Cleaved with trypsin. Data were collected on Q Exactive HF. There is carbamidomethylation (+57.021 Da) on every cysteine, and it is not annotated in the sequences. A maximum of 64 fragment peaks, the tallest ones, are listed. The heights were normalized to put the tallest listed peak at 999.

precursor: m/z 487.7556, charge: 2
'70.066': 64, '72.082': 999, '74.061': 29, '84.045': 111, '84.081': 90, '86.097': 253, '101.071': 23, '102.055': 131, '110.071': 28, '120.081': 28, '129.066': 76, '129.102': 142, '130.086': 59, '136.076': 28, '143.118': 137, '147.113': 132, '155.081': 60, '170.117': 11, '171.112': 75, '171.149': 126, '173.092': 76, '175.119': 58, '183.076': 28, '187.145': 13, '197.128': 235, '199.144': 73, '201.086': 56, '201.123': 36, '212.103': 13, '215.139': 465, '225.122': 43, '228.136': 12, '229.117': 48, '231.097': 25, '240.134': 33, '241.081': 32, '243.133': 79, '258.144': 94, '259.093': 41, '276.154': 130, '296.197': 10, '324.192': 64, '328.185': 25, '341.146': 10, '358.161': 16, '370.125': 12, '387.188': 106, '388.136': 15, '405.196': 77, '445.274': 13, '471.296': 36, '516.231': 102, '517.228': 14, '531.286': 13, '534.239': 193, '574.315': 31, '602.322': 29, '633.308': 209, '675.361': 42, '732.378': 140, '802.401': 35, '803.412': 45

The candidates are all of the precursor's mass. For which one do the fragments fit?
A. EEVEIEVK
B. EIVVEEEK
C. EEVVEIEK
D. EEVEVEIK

Option B.

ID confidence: firm
Matched peaks:
immonium V 72.082
immonium E-18 84.045
immonium K-17 84.081
immonium L/I 86.097
a1 102.055
y1-18 129.102
y1-17 130.086
y1 147.113
int. VV-28 171.149
int. VV 199.144
int. VE-28 201.123
a2 215.139
b2-18 225.122
int. VE 229.117
int. EE-28 231.097
int. EE-18 241.081
b2 243.133
y2-18 258.144
int. EE 259.093
y2 276.154
b3-18 324.192
int. VVE 328.185
int. VEE 358.161
int. EEE-18 370.125
y3-18 387.188
int. EEE 388.136
y3 405.196
y4-18 516.231
y4 534.239
y5 633.308
y6 732.378